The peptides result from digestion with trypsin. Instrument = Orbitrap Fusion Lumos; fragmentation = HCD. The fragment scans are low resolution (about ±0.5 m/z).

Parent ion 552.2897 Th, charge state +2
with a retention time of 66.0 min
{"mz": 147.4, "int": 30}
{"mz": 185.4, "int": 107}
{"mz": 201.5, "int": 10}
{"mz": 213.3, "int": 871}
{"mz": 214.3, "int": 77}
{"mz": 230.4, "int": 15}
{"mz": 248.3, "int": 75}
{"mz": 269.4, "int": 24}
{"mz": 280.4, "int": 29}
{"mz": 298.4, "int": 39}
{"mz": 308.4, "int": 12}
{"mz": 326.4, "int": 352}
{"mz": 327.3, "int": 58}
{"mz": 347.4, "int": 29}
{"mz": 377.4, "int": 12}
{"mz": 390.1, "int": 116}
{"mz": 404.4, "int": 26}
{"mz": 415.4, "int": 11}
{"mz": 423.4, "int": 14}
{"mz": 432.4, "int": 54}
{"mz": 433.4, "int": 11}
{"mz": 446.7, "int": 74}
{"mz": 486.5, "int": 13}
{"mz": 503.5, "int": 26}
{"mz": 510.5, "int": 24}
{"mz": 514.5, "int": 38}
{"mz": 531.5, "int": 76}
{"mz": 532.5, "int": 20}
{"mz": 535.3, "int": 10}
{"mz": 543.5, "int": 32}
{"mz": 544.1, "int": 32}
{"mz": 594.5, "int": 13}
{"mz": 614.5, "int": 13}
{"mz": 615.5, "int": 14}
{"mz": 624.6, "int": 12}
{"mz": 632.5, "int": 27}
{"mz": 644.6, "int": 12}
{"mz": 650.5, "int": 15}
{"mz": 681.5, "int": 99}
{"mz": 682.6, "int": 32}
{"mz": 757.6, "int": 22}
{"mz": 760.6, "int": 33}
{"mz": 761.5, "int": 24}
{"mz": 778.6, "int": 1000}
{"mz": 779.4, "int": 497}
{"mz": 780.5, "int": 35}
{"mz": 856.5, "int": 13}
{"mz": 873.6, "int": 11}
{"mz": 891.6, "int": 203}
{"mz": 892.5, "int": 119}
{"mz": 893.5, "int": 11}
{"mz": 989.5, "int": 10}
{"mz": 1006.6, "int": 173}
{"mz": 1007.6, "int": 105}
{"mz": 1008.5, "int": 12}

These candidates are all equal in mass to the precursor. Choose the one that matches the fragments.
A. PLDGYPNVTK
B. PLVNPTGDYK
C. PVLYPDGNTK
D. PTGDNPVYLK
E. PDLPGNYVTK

Result: E, PDLPGNYVTK.

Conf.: high
Peak assignments: 778.6 y7+ | 213.3 b2+ | 779.4 y7+ isotope | 326.4 b3+ | 891.6 y8+ | 1006.6 y9+ | 892.5 y8+ isotope | 390.1 y7++ | 185.4 a2+ | 1007.6 y9+ isotope | 681.5 y6+ | 248.3 y2+ | 446.7 y8++ | 298.4 a3+ | 760.6 y7-H2O+ | 682.6 y6+ isotope | 543.5 p-H2O++ | 147.4 y1+ | 347.4 y3+ | 510.5 y4+ | 757.6 b7+